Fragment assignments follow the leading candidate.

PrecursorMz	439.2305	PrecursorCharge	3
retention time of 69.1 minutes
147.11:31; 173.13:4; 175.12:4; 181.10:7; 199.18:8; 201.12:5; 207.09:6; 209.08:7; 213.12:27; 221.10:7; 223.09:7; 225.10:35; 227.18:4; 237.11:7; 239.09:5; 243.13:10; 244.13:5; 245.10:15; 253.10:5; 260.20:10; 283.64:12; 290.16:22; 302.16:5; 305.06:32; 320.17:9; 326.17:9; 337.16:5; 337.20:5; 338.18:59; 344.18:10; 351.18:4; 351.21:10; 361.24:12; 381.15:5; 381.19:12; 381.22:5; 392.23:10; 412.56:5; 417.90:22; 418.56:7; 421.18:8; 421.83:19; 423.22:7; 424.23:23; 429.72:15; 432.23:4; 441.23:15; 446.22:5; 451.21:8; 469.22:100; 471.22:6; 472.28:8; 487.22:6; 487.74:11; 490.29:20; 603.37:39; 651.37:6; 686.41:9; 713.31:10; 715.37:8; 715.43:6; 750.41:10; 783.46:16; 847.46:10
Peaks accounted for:
m/z 469.22: b4
m/z 338.18: b3
m/z 603.37: y5
m/z 225.10: b2
m/z 147.11: y1
m/z 424.23: y7++
m/z 417.90: parent-CH4SO+++
m/z 490.29: y4
m/z 783.46: y7-CH4SO
m/z 441.23: a4
m/z 245.10: internal PM[Oxidation]
m/z 361.24: y3
m/z 283.64: b5++
m/z 243.13: internal LE
m/z 713.31: b6
m/z 344.18: internal LET
m/z 392.23: y7-CH4SO++
m/z 260.20: y2
m/z 847.46: y7
m/z 750.41: y6
m/z 686.41: y6-CH4SO
m/z 320.17: b3-H2O
m/z 326.17: internal LET-H2O
m/z 472.28: y4-H2O
m/z 451.21: b4-H2O
m/z 207.09: b2-H2O
m/z 487.22: internal PM[Oxidation]LE
m/z 201.12: internal SL
m/z 173.13: internal SL-CO
Interpretation: HSLMPM[Oxidation]LETLK
Est. probability: 99%
Calculated monoisotopic mass: 1314.6676 Da | Mass error: +1.6 ppm | Cleavages seen: 9 of 10 | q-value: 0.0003 | From protein: Apolipoprotein A-I (Apoa1, Q00623) | Location: 237-247 | Observed mass: 1314.670 Da | Residues whose order the peaks leave open: H1-S2

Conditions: Species sampled: Mus musculus. Cleavage enzyme: trypsin. MS/MS on Q Exactive HF, fragmentation by HCD.